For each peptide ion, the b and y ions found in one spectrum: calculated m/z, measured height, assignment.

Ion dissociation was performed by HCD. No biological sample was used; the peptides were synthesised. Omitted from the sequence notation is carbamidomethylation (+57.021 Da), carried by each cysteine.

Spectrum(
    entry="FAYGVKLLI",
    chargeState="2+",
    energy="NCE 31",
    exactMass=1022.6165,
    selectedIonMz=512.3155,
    peaks=[(132.102, 45, "y1"), (219.113, 100, "b2"), (245.186, 15, "y2"), (382.176, 4, "b3"), (390.226, 3, "b7++"), (403.263, 9, "y7++"), (439.198, 10, "b4"), (486.365, 37, "y4"), (538.266, 12, "b5"), (585.433, 10, "y5"), (642.455, 46, "y6"), (666.361, 7, "b6"), (779.445, 46, "b7"), (805.518, 62, "y7"), (876.555, 23, "y8"), (892.529, 20, "b8")]
)

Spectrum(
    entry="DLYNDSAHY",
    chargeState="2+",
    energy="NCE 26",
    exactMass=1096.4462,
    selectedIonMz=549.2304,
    peaks=[(182.081, 3, "y1"), (229.118, 47, "b2"), (319.140, 14, "y2"), (353.643, 1, "y6++"), (390.177, 5, "y3"), (392.182, 8, "b3"), (435.175, 35, "y7++"), (458.693, 1, "b8++"), (477.209, 12, "y4"), (491.717, 4, "y8++"), (506.225, 2, "b4"), (592.236, 26, "y5"), (621.251, 1, "b5"), (706.279, 69, "y6"), (708.284, 1, "b6"), (869.342, 100, "y7")]
)

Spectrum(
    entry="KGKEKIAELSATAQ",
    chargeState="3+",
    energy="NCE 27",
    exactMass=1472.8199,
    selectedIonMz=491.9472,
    peaks=[(147.076, 100, "y1"), (186.124, 1, "b2"), (218.114, 27, "y2"), (286.182, 1, "b5++"), (314.219, 1, "b3"), (319.161, 2, "y3"), (342.724, 1, "b6++"), (378.242, 1, "b7++"), (442.764, 2, "b8++"), (443.261, 3, "b4"), (499.306, 8, "b9++"), (542.822, 10, "b10++"), (571.356, 3, "b5"), (578.340, 35, "b11++"), (590.314, 1, "y6"), (628.864, 72, "b12++"), (664.383, 73, "b13++"), (684.440, 2, "b6"), (755.477, 4, "b7"), (884.520, 3, "b8"), (997.604, 4, "b9"), (1084.636, 1, "b10"), (1155.673, 2, "b11")]
)

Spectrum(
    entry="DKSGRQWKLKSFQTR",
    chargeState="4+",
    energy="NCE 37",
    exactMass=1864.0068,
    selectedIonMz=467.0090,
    peaks=[(175.119, 33, "y1"), (244.129, 9, "b2"), (276.167, 18, "y2"), (383.714, 8, "y6++"), (404.225, 35, "y3"), (440.256, 4, "y7++"), (441.251, 6, "y10+++"), (493.284, 6, "y11+++"), (493.762, 2, "b8++"), (504.303, 4, "y8++"), (512.292, 9, "y12+++"), (541.302, 49, "y13+++"), (550.304, 2, "b9++"), (551.294, 36, "y4"), (638.326, 100, "y5"), (766.421, 40, "y6"), (811.450, 3, "y13++"), (879.505, 21, "y7"), (1007.600, 3, "y8")]
)

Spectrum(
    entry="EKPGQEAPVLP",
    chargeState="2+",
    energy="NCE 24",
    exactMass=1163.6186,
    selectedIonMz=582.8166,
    peaks=[(116.071, 77, "y1"), (229.155, 22, "y2"), (468.743, 8, "b9++"), (525.285, 17, "b10++"), (907.488, 7, "y9"), (936.479, 39, "b9"), (1049.563, 100, "b10")]
)

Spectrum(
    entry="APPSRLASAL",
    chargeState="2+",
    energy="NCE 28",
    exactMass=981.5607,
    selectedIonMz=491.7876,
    peaks=[(132.102, 4, "y1"), (169.097, 20, "b2"), (203.139, 2, "y2"), (266.150, 1, "b3"), (290.171, 1, "y3"), (311.687, 1, "b6++"), (347.206, 1, "b7++"), (390.722, 3, "b8++"), (407.743, 6, "y8++"), (426.240, 4, "b9++"), (456.269, 46, "y9++"), (509.283, 1, "b5"), (622.367, 1, "b6"), (630.393, 1, "y6"), (693.404, 3, "b7"), (717.425, 3, "y7"), (780.436, 4, "b8"), (814.478, 100, "y8"), (851.473, 5, "b9"), (911.531, 2, "y9")]
)

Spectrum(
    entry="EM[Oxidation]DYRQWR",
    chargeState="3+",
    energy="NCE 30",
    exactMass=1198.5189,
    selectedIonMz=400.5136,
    peaks=[(175.119, 11, "y1"), (245.132, 1, "y3++"), (277.085, 1, "b2"), (323.183, 17, "y4++"), (361.198, 7, "y2"), (404.714, 100, "y5++"), (462.228, 75, "y6++"), (489.257, 11, "y3"), (535.745, 4, "y7++")]
)

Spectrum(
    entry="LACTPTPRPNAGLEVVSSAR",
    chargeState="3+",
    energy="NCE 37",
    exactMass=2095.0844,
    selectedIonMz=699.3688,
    peaks=[(175.119, 8, "y1"), (185.128, 14, "b2"), (246.156, 1, "y2"), (333.188, 2, "y3"), (345.159, 10, "b3"), (420.220, 7, "y4"), (519.289, 10, "y5"), (600.323, 3, "y12++"), (618.357, 10, "y6"), (726.900, 18, "y14++"), (747.400, 8, "y7"), (777.423, 6, "y15++"), (825.950, 100, "y16++"), (860.484, 2, "y8"), (876.474, 22, "y17++"), (917.505, 4, "y9"), (956.489, 21, "y18++"), (988.542, 4, "y10"), (992.007, 11, "y19++"), (1102.585, 1, "y11"), (1199.638, 12, "y12"), (1236.615, 1, "b12")]
)

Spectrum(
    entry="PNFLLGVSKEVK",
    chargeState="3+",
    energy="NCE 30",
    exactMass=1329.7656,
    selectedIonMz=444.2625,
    peaks=[(147.113, 62, "y1"), (212.103, 58, "b2"), (246.181, 38, "y2"), (295.679, 22, "y5++"), (345.213, 11, "y6++"), (359.171, 55, "b3"), (373.724, 24, "y7++"), (430.266, 31, "y8++"), (472.255, 49, "b4"), (486.808, 10, "y9++"), (503.319, 17, "y4"), (543.303, 16, "b10++"), (560.342, 21, "y10++"), (590.351, 92, "y5"), (617.364, 29, "y11++"), (642.361, 30, "b6"), (689.419, 14, "y6"), (741.429, 12, "b7"), (746.441, 100, "y7"), (859.525, 46, "y8"), (972.609, 17, "y9")]
)

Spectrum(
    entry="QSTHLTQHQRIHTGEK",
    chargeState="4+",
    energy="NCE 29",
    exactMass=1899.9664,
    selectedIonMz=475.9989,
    peaks=[(147.113, 66, "y1"), (369.200, 26, "y9+++"), (434.225, 24, "y4"), (483.264, 41, "y12+++"), (484.767, 79, "y8++"), (528.950, 51, "y13+++"), (553.297, 79, "y9++"), (562.633, 28, "y14+++"), (571.283, 37, "y5"), (585.628, 40, "b15+++"), (591.643, 66, "y15+++"), (617.326, 62, "y10++"), (667.850, 100, "y11++"), (668.336, 67, "b6"), (724.392, 56, "y12++")]
)

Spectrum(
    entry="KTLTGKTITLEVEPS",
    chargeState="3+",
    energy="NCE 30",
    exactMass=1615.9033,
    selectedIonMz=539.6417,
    peaks=[(106.050, 2, "y1"), (203.103, 100, "y2"), (230.150, 2, "b2"), (332.145, 1, "y3"), (343.234, 2, "b3"), (365.727, 1, "b7++"), (422.269, 1, "b8++"), (444.282, 3, "b4"), (472.792, 2, "b9++"), (501.303, 1, "b5"), (529.334, 3, "b10++"), (593.856, 17, "b11++"), (629.398, 8, "b6"), (643.390, 13, "b12++"), (707.911, 11, "b13++"), (730.446, 1, "b7"), (843.530, 2, "b8"), (944.578, 2, "b9"), (1057.662, 1, "b10"), (1186.704, 2, "b11"), (1285.773, 1, "b12")]
)

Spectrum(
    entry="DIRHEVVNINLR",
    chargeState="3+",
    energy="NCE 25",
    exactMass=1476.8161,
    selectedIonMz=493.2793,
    peaks=[(175.119, 3, "y1"), (229.118, 2, "b2"), (258.169, 2, "y4++"), (261.643, 3, "b4++"), (288.203, 4, "y2"), (315.190, 4, "y5++"), (326.164, 58, "b5++"), (364.724, 7, "y6++"), (375.698, 100, "b6++"), (385.219, 4, "b3"), (402.246, 25, "y3"), (414.259, 2, "y7++"), (425.233, 42, "b7++"), (482.254, 36, "b8++"), (515.330, 25, "y4"), (522.278, 14, "b4"), (538.796, 7, "b9++"), (547.309, 1, "y9++"), (595.817, 3, "b10++"), (625.360, 11, "y10++"), (629.373, 93, "y5"), (651.321, 27, "b5"), (728.441, 56, "y6"), (750.389, 27, "b6"), (827.510, 9, "y7"), (849.458, 8, "b7"), (956.552, 2, "y8"), (963.501, 5, "b8")]
)

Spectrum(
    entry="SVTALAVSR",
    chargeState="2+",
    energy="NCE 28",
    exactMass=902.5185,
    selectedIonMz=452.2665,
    peaks=[(175.119, 3, "y1"), (187.108, 27, "b2"), (262.151, 4, "y2"), (273.174, 3, "y5++"), (288.155, 8, "b3"), (308.692, 1, "y6++"), (359.193, 3, "b4"), (361.219, 11, "y3"), (408.751, 1, "y8++"), (432.257, 34, "y4"), (472.277, 1, "b5"), (543.314, 1, "b6"), (545.341, 42, "y5"), (616.378, 29, "y6"), (717.425, 100, "y7"), (816.494, 1, "y8")]
)